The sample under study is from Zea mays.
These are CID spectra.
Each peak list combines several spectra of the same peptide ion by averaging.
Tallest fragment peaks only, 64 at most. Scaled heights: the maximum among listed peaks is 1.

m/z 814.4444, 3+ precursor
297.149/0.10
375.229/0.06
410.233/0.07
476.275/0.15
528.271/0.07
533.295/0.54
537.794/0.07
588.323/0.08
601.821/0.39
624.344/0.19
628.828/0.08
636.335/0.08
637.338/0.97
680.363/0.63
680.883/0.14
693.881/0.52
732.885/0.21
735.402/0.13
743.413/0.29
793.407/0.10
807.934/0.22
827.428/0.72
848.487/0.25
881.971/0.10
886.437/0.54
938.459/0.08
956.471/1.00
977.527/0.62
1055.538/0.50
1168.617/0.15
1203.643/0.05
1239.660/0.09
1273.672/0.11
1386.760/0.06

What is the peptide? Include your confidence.
1. AIVNTHVIEPQALVEFFGTLSR | very strong

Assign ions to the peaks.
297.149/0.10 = PQA internal
375.229/0.06 = y(3)
410.233/0.07 = PQAL internal
476.275/0.15 = y(4)
528.271/0.07 = y(9)²⁺
533.295/0.54 = y(5)
537.794/0.07 = b(10)²⁺
588.323/0.08 = unassigned
601.821/0.39 = b(11)²⁺
624.344/0.19 = unassigned
628.828/0.08 = b(12)-NH3²⁺
636.335/0.08 = b(6)
637.338/0.97 = b(12)²⁺
680.363/0.63 = y(6)
680.883/0.14 = unassigned
693.881/0.52 = b(13)²⁺
732.885/0.21 = y(13)²⁺
735.402/0.13 = b(7)
743.413/0.29 = b(14)²⁺
793.407/0.10 = unassigned
807.934/0.22 = b(15)²⁺
827.428/0.72 = y(7)
848.487/0.25 = b(8)
881.971/0.10 = unassigned
886.437/0.54 = unassigned
938.459/0.08 = y(8)-H2O
956.471/1.00 = y(8)
977.527/0.62 = b(9)
1055.538/0.50 = y(9)
1168.617/0.15 = y(10)
1203.643/0.05 = unassigned
1239.660/0.09 = y(11)
1273.672/0.11 = b(12)
1386.760/0.06 = b(13)

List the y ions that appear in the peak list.
y3, y4, y5, y6, y7, y8, y9, y10, y11 and y13.